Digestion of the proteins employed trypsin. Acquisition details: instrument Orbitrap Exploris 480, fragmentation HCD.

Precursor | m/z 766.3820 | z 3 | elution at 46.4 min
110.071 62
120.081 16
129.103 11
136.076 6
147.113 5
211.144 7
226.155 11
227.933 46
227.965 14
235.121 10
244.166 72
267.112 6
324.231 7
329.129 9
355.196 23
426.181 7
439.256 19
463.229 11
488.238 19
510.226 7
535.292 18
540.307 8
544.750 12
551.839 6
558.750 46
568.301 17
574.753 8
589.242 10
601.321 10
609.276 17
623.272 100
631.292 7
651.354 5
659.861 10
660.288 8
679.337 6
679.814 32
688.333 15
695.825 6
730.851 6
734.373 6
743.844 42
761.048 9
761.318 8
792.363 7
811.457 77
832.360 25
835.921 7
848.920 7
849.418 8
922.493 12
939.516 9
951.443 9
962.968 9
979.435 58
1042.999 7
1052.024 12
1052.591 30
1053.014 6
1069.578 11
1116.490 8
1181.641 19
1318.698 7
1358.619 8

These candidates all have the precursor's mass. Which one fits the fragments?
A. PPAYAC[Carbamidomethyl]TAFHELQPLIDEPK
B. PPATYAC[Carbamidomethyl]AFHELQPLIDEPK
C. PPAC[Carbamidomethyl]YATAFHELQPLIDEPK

Select C (PPAC[Carbamidomethyl]YATAFHELQPLIDEPK).

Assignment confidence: 99%
Labelled peaks: imm(H) at 110.071, imm(F) at 120.081, y1-H2O at 129.103, imm(Y) at 136.076, y1 at 147.113, int PL at 211.144, y2-H2O at 226.155, y2 at 244.166, int PLI at 324.231, int PAC[Carbamidomethyl] at 329.129, y3-H2O at 355.196, b4 at 426.181, int PLID at 439.256, y4 at 488.238, b10++ at 558.750, int PLIDE at 568.301, b5 at 589.242, y5 at 601.321, b11++ at 623.272, y11++ at 659.861, b6 at 660.288, b12++ at 679.814, b13++ at 743.844, b7 at 761.318, b14++ at 792.363, y7 at 811.457, b8 at 832.360, b15++ at 848.920, b15++ M+1 at 849.418, y8-NH3 at 922.493, y8 at 939.516, a9 at 951.443, b17++ at 962.968, b9 at 979.435, y18-H2O++ at 1042.999, y18++ at 1052.024, y9 at 1052.591, b10 at 1116.490, y10 at 1181.641, y11 at 1318.698, b12 at 1358.619